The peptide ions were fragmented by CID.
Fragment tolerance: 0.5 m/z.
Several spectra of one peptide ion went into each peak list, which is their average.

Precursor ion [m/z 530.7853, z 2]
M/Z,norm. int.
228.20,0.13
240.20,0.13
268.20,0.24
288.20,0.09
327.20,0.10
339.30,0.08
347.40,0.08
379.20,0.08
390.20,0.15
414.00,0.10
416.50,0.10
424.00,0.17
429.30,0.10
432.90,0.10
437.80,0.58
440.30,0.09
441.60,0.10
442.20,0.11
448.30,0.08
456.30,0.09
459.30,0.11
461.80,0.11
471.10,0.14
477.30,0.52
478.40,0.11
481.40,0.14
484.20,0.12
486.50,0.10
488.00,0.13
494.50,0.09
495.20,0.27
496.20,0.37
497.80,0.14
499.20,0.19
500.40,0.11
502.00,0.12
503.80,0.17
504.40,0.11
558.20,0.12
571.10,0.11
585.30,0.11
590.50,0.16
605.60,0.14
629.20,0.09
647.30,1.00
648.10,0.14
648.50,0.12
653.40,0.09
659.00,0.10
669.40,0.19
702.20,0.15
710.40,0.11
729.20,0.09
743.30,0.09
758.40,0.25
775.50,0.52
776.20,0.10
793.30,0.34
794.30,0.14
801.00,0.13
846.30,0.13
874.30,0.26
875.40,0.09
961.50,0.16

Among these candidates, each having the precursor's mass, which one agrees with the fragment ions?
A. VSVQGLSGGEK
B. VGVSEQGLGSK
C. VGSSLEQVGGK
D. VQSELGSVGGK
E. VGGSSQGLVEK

The answer is A.

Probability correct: 99%
Ion assignments: 647.30 = y7 | 437.80 = y9++ | 477.30 = y5 | 775.50 = y8 | 874.30 = y9 | 268.20 = b3-H2O | 961.50 = y10 | 590.50 = y6 | 390.20 = y4 | 481.40 = y10++ | 710.40 = b8-H2O | 478.40 = y5 isotope | 653.40 = b7-H2O | 875.40 = y9 isotope